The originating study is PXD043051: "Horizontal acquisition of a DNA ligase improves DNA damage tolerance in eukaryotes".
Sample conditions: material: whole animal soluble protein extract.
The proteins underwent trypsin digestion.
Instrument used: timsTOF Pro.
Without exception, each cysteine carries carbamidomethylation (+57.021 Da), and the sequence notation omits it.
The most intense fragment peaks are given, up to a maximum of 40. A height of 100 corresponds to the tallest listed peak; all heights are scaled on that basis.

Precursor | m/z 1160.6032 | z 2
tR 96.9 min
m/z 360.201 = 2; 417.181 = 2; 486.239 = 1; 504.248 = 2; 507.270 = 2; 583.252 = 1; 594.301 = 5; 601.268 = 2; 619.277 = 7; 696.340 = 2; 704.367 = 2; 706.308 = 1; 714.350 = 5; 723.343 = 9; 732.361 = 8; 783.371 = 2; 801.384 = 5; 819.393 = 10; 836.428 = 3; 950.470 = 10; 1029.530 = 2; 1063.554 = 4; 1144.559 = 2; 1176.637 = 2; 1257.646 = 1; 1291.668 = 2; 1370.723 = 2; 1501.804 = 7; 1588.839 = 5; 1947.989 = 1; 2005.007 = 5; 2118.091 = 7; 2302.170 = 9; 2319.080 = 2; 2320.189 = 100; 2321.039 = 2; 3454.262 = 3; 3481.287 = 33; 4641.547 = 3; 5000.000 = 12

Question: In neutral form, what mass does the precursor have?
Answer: 2319.192 Da; that is (m/z − 1.00728) times 2.

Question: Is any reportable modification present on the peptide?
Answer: No, there is none to report.

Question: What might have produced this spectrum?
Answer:
- TTIGMDISPIDLINIESFANR | almost certain, 99%

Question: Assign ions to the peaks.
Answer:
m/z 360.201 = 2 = y3; 417.181 = 2 = int. IGMD; 486.239 = 1 = b5-H2O; 504.248 = 2 = b5; 507.270 = 2 = y4; 583.252 = 1 = n/a; 594.301 = 5 = y5; 601.268 = 2 = b6-H2O; 619.277 = 7 = b6; 696.340 = 2 = n/a; 704.367 = 2 = a7; 706.308 = 1 = n/a; 714.350 = 5 = b7-H2O; 723.343 = 9 = y6; 732.361 = 8 = b7; 783.371 = 2 = n/a; 801.384 = 5 = b8-H2O; 819.393 = 10 = b8; 836.428 = 3 = y7; 950.470 = 10 = y8; 1029.530 = 2 = b10; 1063.554 = 4 = y9; 1144.559 = 2 = b11; 1176.637 = 2 = y10; 1257.646 = 1 = b12; 1291.668 = 2 = y11; 1370.723 = 2 = b13; 1501.804 = 7 = y13; 1588.839 = 5 = y14; 1947.989 = 1 = y17; 2005.007 = 5 = y18; 2118.091 = 7 = y19; 2302.170 = 9 = n/a; 2319.080 = 2 = n/a; 2320.189 = 100 = precursor; 2321.039 = 2 = n/a; 3454.262 = 3 = n/a; 3481.287 = 33 = n/a; 4641.547 = 3 = n/a; 5000.000 = 12 = n/a

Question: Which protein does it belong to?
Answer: Nucleolar protein 56 (EDS130_LOCUS110, A0A813MF90, Adineta ricciae), residues 252 to 272 (shared; other genes: 16).

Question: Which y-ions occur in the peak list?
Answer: y3, y4, y5, y6, y7, y8, y9, y10, y11, y13, y14, y17, y18 and y19.

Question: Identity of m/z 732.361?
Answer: Peak at m/z 732.361, assigned b7: the first 7 residues (TTIGMDI), charge 1+.

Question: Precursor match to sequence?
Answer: The deviation from the calculated m/z of 1160.5963 is +5.9 ppm.